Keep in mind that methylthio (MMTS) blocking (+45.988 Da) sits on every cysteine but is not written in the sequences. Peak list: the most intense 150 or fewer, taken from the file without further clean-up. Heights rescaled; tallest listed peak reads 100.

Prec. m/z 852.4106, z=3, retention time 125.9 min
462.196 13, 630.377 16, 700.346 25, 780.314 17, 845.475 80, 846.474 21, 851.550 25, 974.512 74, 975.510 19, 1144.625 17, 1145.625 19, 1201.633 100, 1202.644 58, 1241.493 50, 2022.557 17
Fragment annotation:
ion	m/z
b4	462.196
y5	630.377
y7	845.475
y7 isotope	846.474
y8	974.512
y8 isotope	975.510
y10	1144.625
y10 isotope	1145.625
y11	1201.633
y11 isotope	1202.644
b11	1241.493
Putative peptide: MDKSPTESYSDIGGLESQIQEIK
Match confidence: 90%
Modifications: none; Molecular formula: C108H175N27O42S; Monoisotopic mass: 2554.2109 Da; Precursor mass error: -0.3 ppm; Cleavages seen: 7 of 22; Protein match: 26S proteasome regulatory subunit 4 homolog (RPT2, P40327); Neutral mass: 2554.210 Da; Residues the ladder does not order: M1-S4, P5-D11, G14-L15, S17-Q18, I19-K23

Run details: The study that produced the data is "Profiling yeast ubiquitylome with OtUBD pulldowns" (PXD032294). Species of origin: Saccharomyces cerevisiae. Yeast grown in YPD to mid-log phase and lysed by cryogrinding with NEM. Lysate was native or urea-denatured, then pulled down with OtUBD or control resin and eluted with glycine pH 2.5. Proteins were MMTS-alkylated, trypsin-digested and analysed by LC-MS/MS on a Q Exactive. Conditions of this sample: material: whole cell lysate, affinity pulldown eluate; medium: YPD; time: mid-exponential phase. Proteins were subjected to digestion with trypsin. Instrument used: Q Exactive.